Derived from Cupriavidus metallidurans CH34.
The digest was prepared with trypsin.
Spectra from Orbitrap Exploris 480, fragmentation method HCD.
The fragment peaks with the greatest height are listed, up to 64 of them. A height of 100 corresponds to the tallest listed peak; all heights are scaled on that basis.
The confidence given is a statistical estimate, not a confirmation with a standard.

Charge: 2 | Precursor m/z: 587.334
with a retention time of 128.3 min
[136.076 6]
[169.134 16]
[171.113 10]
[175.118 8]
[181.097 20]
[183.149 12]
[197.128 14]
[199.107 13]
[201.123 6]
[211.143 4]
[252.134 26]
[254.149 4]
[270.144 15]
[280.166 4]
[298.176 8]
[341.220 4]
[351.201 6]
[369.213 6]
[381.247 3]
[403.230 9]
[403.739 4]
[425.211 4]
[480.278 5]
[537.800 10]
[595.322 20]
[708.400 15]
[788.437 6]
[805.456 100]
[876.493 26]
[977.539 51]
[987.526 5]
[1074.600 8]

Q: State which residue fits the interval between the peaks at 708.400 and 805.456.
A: The gap amounts to 97.056; the matching residue is proline (P) at residue mass 97.053.

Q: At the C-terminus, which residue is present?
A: Arginine, R.

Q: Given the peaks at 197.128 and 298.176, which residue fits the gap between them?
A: That is a gap of 101.048, so it matches threonine (T) (residue mass 101.048).

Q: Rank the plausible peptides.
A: VPTAPIGIYSR
Est. probability: 0.99

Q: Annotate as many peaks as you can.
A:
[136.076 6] Y immonium
[169.134 16] a2
[171.113 10] internal-IG
[175.118 8] y1
[181.097 20] internal-PT-H2O
[183.149 12] internal-PI-CO
[197.128 14] b2
[199.107 13] internal-PT
[201.123 6] ?
[211.143 4] internal-PI
[252.134 26] internal-PTA-H2O
[254.149 4] ?
[270.144 15] internal-PTA
[280.166 4] b3-H2O
[298.176 8] b3
[341.220 4] a4
[351.201 6] b4-H2O
[369.213 6] b4
[381.247 3] internal-PIGI
[403.230 9] y7 2+
[403.739 4] ?
[425.211 4] y3
[480.278 5] internal-PTAPI
[537.800 10] y10 2+
[595.322 20] y5
[708.400 15] y6
[788.437 6] ?
[805.456 100] y7
[876.493 26] y8
[977.539 51] y9
[987.526 5] ?
[1074.600 8] y10

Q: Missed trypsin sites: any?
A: No, none.

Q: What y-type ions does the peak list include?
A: y1, y3, y5, y6, y7, y8, y9 and y10.